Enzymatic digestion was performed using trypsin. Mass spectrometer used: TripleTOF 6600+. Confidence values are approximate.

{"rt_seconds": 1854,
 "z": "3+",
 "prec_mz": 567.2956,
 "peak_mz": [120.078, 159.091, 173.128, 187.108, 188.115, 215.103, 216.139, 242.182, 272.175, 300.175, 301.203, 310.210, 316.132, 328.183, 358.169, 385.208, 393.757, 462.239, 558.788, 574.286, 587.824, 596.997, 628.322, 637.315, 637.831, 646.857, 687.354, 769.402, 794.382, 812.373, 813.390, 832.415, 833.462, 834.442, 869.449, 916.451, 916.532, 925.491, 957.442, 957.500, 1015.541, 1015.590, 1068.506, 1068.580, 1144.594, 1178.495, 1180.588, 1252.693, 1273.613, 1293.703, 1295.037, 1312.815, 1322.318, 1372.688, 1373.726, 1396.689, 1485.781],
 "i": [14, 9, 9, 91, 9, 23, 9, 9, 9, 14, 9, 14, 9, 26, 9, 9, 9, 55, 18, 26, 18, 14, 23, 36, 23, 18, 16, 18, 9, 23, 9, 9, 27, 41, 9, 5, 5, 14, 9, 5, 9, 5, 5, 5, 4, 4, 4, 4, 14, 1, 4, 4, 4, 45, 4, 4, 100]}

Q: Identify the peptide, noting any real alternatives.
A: DVLVEEFVHAVPMSK (confidence 99%)

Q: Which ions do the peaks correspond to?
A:
ion	m/z
y13+	1485.78
a2+	187.11
y4+	462.24
y12+	1372.69
y11++	637.32
b3+	328.18
b2+	215.10
y11-H2O++	628.32
y7+	769.40
imm F	120.08
y11+	1273.61
int PMS	316.13
y7++	385.21
b7+	832.42
y9+	1015.54
y10+	1144.59